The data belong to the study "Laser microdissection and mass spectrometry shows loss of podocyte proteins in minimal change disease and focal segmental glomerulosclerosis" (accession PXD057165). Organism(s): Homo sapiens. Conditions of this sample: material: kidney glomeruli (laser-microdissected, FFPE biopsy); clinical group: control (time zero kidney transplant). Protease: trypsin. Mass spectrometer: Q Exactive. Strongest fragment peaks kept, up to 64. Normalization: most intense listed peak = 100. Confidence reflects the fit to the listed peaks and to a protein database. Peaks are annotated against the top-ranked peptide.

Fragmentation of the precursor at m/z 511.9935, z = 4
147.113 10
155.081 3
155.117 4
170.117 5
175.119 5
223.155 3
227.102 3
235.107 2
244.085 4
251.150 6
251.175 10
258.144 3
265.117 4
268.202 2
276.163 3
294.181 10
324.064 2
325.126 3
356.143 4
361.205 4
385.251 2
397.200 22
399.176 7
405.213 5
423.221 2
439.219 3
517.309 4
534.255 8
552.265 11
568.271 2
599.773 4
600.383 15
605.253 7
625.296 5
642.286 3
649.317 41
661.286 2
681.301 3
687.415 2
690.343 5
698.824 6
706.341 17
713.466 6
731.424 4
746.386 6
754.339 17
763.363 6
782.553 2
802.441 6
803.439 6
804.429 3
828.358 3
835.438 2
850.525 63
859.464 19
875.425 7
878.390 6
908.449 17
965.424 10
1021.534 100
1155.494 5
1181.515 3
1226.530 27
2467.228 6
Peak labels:
147.113,y1
294.181,y2
356.143,int(PEE)
399.176,b3
405.213,y3-H2O
423.221,y3
534.255,y4-H2O
552.265,y4
605.253,b11-NH3++
649.317,y5
698.824,b13++
706.341,y6
1155.494,b10
1226.530,b11
Possible sequences:
1. FNHFDKDHGGALGPEEFK: 99%
Calculated mass: 2043.9439 Da
Share of listed intensity explained: 27%
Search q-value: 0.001
Termini: one end was not made by the enzyme
Order not shown by the fragments: F1-H3, F4-G10